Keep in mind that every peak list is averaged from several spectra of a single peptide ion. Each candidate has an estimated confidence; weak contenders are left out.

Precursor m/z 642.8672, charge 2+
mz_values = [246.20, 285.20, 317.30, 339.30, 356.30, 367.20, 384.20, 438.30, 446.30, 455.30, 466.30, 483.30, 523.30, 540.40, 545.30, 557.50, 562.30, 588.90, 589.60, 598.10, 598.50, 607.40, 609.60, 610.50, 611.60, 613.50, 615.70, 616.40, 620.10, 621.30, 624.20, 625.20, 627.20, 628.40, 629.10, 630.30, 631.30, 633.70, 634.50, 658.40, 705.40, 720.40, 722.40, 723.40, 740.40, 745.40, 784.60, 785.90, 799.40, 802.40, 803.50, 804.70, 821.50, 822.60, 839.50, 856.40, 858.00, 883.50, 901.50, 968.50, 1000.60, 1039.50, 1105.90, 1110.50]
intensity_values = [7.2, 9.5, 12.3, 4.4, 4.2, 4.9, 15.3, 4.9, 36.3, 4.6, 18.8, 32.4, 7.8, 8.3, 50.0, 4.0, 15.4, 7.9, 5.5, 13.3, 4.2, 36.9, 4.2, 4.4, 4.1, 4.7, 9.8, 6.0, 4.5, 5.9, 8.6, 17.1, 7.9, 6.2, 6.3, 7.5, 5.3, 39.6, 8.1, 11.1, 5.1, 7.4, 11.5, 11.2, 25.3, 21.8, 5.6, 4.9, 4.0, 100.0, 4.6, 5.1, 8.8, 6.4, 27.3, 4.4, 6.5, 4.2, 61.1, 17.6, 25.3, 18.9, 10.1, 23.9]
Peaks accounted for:
802.40,y8
901.50,y9
545.30,y5
633.70,prec-H2O(2+)
446.30,y4
483.30,b5
839.50,b9
740.40,b8
1000.60,y10
1110.50,b12
745.40,y7
1039.50,b11
466.30,b5-NH3
968.50,b10
384.20,b4
317.30,y3
722.40,b8-H2O
658.40,y6
285.20,b3
821.50,b9-H2O
540.40,b6
627.20,b7
523.30,b6-NH3
246.20,y2
367.20,b4-NH3
455.30,a5
803.50,y8 isotope
883.50,y9-H2O
356.30,a4
557.50,y11(2+)
Matches:
1. GNIVVGSLVEAAR (high, 99%)
Molecular formula: C55H97N17O18
Calculated mass: 1283.7197 Da
Protein match: U3 small nucleolar ribonucleoprotein protein imp4 (imp4, O13823)
Location: 118-130
Protein's organism: Schizosaccharomyces pombe

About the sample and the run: The sample was obtained from Schizosaccharomyces pombe. Fragmentation type: CID. Expect fragment mass errors of up to 0.5 m/z.